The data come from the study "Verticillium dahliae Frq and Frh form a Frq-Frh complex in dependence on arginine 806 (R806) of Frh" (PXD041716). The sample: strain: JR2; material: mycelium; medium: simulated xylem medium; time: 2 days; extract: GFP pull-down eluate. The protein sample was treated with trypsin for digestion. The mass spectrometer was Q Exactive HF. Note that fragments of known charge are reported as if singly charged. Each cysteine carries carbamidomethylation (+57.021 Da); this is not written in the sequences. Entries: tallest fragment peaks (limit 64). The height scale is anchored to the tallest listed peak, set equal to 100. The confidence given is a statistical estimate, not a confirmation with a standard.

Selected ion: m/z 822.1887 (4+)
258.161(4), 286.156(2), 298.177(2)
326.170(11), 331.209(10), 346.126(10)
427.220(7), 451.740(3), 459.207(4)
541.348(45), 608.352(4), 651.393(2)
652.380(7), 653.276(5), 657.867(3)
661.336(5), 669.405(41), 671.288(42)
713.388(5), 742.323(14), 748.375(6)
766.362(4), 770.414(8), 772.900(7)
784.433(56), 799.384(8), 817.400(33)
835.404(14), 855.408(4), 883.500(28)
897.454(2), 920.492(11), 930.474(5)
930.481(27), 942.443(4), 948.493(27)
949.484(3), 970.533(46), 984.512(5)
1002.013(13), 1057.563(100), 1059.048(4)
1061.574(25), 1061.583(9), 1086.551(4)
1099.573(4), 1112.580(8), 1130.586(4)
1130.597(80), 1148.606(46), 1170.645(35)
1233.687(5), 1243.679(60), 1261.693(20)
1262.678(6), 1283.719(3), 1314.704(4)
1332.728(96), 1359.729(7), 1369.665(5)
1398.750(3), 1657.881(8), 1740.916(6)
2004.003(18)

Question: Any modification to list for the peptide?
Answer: Modifications to report: none.

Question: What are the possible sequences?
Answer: HTATHLSSIISLAPDLTEDLLSSVDQPLGVR 0.99

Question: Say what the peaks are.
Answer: 326.170 internal PDL | 331.209 y3 | 346.126 internal TED | 427.220 internal PDLT | 459.207 internal DLTE | 541.348 y5 | 652.380 y6-NH3 | 657.867 b13-H2O^2 | 661.336 b6 | 669.405 y6 | 671.288 internal PDLTED | 748.375 b7 | 772.900 b15^2 | 784.433 y7 | 817.400 b8-H2O | 835.404 b8 | 883.500 y8 | 920.492 a9 | 930.481 b9-H2O | 948.493 b9 | 970.533 y9 | 1002.013 b19^2 | 1057.563 y10 | 1061.574 b10 | 1130.597 b11-H2O | 1148.606 b11 | 1170.645 y11 | 1243.679 b12-H2O | 1261.693 b12 | 1283.719 y12 | 1314.704 b13-H2O | 1332.728 b13 | 1398.750 y13 | 1657.881 b16 | 1740.916 b17-H2O